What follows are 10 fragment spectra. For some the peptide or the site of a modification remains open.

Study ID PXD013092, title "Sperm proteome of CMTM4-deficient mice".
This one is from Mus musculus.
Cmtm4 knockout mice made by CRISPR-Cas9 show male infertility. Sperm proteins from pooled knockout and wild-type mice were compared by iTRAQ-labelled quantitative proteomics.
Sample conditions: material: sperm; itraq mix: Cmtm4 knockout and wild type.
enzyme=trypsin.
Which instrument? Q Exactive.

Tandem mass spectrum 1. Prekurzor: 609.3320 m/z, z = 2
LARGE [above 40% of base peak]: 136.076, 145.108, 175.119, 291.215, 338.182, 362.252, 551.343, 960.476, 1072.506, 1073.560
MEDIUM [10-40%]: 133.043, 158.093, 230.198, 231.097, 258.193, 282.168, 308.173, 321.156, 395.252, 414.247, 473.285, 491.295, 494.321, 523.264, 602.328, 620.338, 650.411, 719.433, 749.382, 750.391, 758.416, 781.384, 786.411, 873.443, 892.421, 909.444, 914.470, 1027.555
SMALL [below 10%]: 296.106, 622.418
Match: (itraq4)-LSSPATLNS(fo)R
Match confidence: very weak, 25%
Other possibilities: (itraq4)-LSSPAT(fo)LNSR (very weak, 10%)
Too few site-determining ions to place the modification firmly.
Marked peaks, taking the likeliest candidate:
ion	m/z
whole tag	145.108
y(1)-NH3	158.093
y(1)	175.119
a(1)	230.198
b(1)	258.193
b(3)-H2O	414.247
y(7)	786.411
y(8)	873.443
y(9)	960.476

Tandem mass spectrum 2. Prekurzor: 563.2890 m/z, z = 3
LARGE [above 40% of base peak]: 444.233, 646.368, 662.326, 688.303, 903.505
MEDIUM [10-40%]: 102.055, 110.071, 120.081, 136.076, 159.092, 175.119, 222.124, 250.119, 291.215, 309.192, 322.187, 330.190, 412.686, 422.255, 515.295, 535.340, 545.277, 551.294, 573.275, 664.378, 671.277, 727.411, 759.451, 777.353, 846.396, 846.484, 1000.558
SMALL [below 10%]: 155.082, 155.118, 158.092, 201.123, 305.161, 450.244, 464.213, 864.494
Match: (itraq4)-GQNEDPGS(-h2o)LLTQFR
Match confidence: very weak, 35%
Other possibilities: (itraq4)-GQNEDPGSLLT(-h2o)QFR (very weak, 10%)
Too few site-determining ions to place the modification firmly.
Marked peaks, taking the likeliest candidate:
ion	m/z
imm. E	102.055
imm. F	120.081
PG internal	155.082
y(1)-NH3	158.092
y(1)	175.119
y(2)-NH3	305.161
y(2)	322.187
b(2)	330.190
b(3)	444.233
y(3)	450.244
a(4)	545.277
y(4)	551.294
b(4)	573.275
y(5)-H2O	646.368
y(5)	664.378
b(5)-NH3	671.277
b(5)	688.303
y(6)-H2O	759.451
y(7)	846.484
y(8)	903.505
y(9)	1000.558

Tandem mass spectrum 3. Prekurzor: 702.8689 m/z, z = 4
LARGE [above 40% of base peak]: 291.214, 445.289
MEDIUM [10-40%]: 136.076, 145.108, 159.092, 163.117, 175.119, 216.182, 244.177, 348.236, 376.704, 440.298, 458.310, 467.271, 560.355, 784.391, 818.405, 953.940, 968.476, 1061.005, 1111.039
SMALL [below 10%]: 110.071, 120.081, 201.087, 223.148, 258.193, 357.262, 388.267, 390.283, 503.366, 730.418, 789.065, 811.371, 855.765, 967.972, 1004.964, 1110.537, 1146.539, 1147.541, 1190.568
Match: (itraq4)-VLTPTQVMNRPSSISWDGLDPGK(itraq4) plus a sodium ion in place of a proton (+21.982 Da), site not determined
Match confidence: weak, 40%
Other possibilities: none in contention
Marked peaks:
ion	m/z
whole tag	145.108
imm. W	159.092
a(1)	216.182
y(3)^2	223.148
b(1)	244.177
y(1)	291.214
y(2)	348.236
b(2)	357.262
y(6)^2	376.704
b(3)-H2O	440.298
y(3)	445.289
b(3)	458.310
y(20)^3	784.391
y(22)^3	855.765

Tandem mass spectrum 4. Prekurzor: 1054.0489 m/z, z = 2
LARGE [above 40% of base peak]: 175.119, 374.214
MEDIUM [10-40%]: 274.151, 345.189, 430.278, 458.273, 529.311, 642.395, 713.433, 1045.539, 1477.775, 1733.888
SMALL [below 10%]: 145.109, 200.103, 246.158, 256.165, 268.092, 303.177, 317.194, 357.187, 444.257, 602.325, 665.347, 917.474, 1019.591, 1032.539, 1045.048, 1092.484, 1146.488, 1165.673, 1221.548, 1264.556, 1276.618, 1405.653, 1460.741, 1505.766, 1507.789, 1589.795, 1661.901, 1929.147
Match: (itraq4)-EAIALAIAQTNNELDAQR and a sodium ion in place of a proton (+21.982 Da), position not fixed by the fragments
Match confidence: strong, 90%
Other possibilities: none in contention
Marked peaks:
ion	m/z
whole tag	145.109
y(1)	175.119
AQ internal	200.103
a(1)	246.158
AIA internal	256.165
b(1)	274.151
y(2)	303.177
a(2)	317.194
b(2)	345.189
y(3)-NH3	357.187
y(3)	374.214
a(3)	430.278
b(3)	458.273
b(4)	529.311
y(5)	602.325
b(5)	642.395
b(6)	713.433
y(17)^2	917.474
precursor-H2O^2	1045.048
precursor-NH3^2	1045.539
y(11)-NH3	1264.556
a(13)	1477.775
b(13)	1505.766
b(15)	1733.888

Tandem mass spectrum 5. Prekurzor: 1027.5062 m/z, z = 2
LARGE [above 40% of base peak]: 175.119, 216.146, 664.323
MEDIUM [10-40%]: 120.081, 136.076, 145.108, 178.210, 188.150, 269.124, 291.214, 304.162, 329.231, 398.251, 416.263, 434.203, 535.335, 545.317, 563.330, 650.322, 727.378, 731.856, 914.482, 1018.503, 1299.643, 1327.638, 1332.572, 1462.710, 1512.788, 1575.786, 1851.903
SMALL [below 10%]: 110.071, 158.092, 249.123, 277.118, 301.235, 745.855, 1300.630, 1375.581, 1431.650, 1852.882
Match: (itraq4)-AISFVGSNQAGEYIFER plus a sodium ion in place of a proton (+21.982 Da), site not determined
Match confidence: weak, 40%
Other possibilities: none in contention
Marked peaks:
ion	m/z
imm. F	120.081
imm. Y	136.076
whole tag	145.108
y(1)-NH3	158.092
y(1)	175.119
a(1)	188.150
b(1)	216.146
FE-CO internal	249.123
FE internal	277.118
a(2)	301.235
y(2)	304.162
b(2)	329.231
b(3)-H2O	398.251
b(3)	416.263
y(3)-NH3	434.203
a(4)	535.335
b(4)-H2O	545.317
b(4)	563.330
y(5)	727.378
precursor-H2O^2	1018.503
a(12)	1299.643
b(12)	1327.638
y(12)-NH3	1375.581

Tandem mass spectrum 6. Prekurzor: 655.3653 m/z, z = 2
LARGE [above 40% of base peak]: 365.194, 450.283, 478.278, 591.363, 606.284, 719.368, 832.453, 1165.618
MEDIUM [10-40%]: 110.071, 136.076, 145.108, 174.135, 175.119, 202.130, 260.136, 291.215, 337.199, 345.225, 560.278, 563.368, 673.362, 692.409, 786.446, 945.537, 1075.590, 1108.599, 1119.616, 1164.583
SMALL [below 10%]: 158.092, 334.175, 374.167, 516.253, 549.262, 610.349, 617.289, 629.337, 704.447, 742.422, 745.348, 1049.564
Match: (itraq4)-GYLLIGSATS(fo)R
Match confidence: weak, 55%
Other possibilities: (itraq4)-GYLLIGSAT(fo)SR (very weak, 20%); (itraq4)-GYLLIGS(fo)ATSR (very weak, 10%)
Too few site-determining ions to place the modification firmly.
Marked peaks, taking the likeliest candidate:
ion	m/z
imm. Y	136.076
whole tag	145.108
y(1)-NH3	158.092
a(1)	174.135
y(1)	175.119
b(1)	202.130
a(2)	337.199
b(2)	365.194
y(3)-NH3	374.167
a(3)	450.283
b(3)	478.278
y(5)	549.262
a(4)	563.368
b(4)	591.363
y(6)	606.284
b(5)	704.447
y(7)	719.368
y(8)	832.453
y(9)	945.537
y(10)	1108.599

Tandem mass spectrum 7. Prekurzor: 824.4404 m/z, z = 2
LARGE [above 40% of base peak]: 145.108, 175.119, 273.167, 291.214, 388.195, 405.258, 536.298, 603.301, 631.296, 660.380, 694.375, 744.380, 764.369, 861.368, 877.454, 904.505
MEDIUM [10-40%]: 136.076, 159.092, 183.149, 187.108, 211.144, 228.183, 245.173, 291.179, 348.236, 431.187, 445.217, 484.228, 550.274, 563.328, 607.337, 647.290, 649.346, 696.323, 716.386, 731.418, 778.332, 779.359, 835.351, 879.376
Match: (itraq4)-QN(deam)GWLPISAMNK(itraq4)
Match confidence: very strong, 99%
Other possibilities: none in contention
Formula: C68[13C]6H118N18[15N]2O20S
Mass error: -1.9 ppm
Share of listed intensity explained: 53%
Marked peaks:
ion	m/z
whole tag	145.108
imm. W	159.092
LP-CO internal	183.149
LP internal	211.144
a(1)	245.173
b(1)	273.167
y(1)	291.214
b(2)	388.195
y(2)	405.258
b(3)	445.217
y(3)	536.298
a(4)	603.301
y(4)	607.337
b(4)	631.296
a(5)	716.386
b(5)	744.380
y(7)	904.505

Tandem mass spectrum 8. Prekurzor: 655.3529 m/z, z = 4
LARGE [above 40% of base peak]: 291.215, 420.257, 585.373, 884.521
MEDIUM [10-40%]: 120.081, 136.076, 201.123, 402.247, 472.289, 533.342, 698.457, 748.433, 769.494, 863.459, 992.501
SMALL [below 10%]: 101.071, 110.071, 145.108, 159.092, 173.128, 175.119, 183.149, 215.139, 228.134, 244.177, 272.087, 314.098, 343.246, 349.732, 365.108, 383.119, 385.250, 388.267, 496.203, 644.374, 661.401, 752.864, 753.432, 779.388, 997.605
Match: (itraq4)-VVELLADIVQN(deam)SSLEDSQIEK(itraq4)
Match confidence: moderate, 65%
Other possibilities: (itraq4)-VVELLADIVQ(deam)NSSLEDSQIEK(itraq4) (very weak, 15%); (itraq4)-VVELLADIVQNSSLEDSQIEK(itraq4) picked at isotope +1 (very weak, 5%)
The 1 Da shift has two readings: isotope or deamidation.
Marked peaks, taking the likeliest candidate:
ion	m/z
imm. Q	101.071
whole tag	145.108
SL-CO internal	173.128
SL internal	201.123
VQ internal	228.134
b(1)	244.177
y(1)	291.215
b(2)	343.246
y(2)-H2O	402.247
y(2)	420.257
b(3)	472.289
y(3)	533.342
b(4)	585.373
y(4)-NH3	644.374
y(4)	661.401
b(5)	698.457
y(5)	748.433
y(12)-H2O^2	752.864
b(6)	769.494
y(6)	863.459
b(7)	884.521
y(7)	992.501
b(8)	997.605

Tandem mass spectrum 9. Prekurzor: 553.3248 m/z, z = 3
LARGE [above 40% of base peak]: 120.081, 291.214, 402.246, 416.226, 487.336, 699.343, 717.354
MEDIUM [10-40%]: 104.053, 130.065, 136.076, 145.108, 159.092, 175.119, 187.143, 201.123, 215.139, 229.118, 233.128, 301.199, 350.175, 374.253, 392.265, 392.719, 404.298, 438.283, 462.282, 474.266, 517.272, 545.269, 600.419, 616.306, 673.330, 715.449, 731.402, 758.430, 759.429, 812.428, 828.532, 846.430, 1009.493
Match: (itraq4)-GVDEATIIDILT(-h2o)K(itraq4)
Match confidence: moderate, 75%
Other possibilities: none in contention
Marked peaks:
ion	m/z
whole tag	145.108
TI-CO internal	187.143
ID-CO internal	201.123
TI internal	215.139
ID internal	229.118
y(1)	291.214
b(2)	301.199
y(2)	374.253
b(3)	416.226
y(3)	487.336
a(4)	517.272
b(4)	545.269
y(4)	600.419
b(5)	616.306
b(6)-H2O	699.343
y(5)	715.449
b(6)	717.354
b(7)-H2O	812.428
y(6)	828.532

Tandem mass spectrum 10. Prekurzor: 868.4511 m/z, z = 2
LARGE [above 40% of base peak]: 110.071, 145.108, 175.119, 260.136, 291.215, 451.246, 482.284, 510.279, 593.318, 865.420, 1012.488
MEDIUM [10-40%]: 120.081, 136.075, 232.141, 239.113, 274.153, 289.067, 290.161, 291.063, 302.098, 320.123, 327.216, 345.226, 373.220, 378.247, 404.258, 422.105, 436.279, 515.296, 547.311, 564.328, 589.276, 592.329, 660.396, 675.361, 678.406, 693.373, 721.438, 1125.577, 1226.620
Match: (itraq4)-S(fo)LHTLFGDELC(cam)K(itraq4)
Match confidence: strong, 85%
Other possibilities: none in contention
Formula: C71[13C]6H122N18[15N]2O23S
Mass error: +1.3 ppm
Share of listed intensity explained: 70%
Marked peaks:
ion	m/z
imm. H	110.071
imm. F	120.081
whole tag	145.108
a(1)	232.141
HT internal	239.113
b(1)	260.136
y(1)	291.215
GDE internal	302.098
FGD internal	320.123
a(2)	345.226
b(2)	373.220
y(2)	451.246
a(3)	482.284
b(3)	510.279
y(3)	564.328
b(4)-H2O	593.318
y(4)-H2O	675.361
y(4)	693.373
y(6)	865.420
y(7)	1012.488
y(8)	1125.577
y(9)	1226.620